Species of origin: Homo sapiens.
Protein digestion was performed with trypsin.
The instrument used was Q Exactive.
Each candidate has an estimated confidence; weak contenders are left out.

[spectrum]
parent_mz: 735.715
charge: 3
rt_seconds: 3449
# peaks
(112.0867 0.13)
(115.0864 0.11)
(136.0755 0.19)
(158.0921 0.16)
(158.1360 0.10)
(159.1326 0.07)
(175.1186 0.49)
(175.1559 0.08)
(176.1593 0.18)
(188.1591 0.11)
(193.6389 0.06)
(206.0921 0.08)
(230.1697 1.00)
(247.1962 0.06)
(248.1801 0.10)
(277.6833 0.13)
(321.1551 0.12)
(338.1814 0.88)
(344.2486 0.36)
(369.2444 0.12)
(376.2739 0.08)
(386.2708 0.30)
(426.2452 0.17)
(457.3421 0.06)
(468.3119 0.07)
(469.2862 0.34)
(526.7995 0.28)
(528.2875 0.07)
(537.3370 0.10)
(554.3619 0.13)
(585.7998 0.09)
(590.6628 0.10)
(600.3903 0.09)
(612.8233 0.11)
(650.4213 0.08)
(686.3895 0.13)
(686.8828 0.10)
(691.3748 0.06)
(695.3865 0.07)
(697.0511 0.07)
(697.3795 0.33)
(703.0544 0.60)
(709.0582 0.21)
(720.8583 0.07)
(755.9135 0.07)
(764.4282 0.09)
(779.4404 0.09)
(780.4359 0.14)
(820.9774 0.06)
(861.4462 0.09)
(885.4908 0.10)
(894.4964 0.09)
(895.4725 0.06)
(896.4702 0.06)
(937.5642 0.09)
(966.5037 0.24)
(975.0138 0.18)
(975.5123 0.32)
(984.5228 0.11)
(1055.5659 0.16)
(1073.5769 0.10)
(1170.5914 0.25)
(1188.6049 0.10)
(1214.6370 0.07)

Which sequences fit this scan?
[+229.1629]-RVS[+79.9663]ISEGDDK[+229.1629]IEYR
Conf.: firm, 99%

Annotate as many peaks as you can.
175.12: y1
338.18: y2
937.56: y5
469.29: y5^2
526.80: y6^2
612.82: y8^2
720.86: y10^2
386.27: b1
193.64: b1^2
158.09: y1-17
321.16: y2-17
468.31: b2-17
554.36: b3-98
277.68: b3-98^2
1055.57: b8-98
528.29: b8-98^2
1170.59: b9-98
585.80: b9-98^2
764.43: b10-98^2
820.98: b11-98^2
861.45: b11-17^2
885.49: b12-98^2
457.34: a2
703.05: precursor-98^3
600.39: K[+229.1629]IE internal
112.09: imm R-17
136.08: imm Y
230.17: tag ion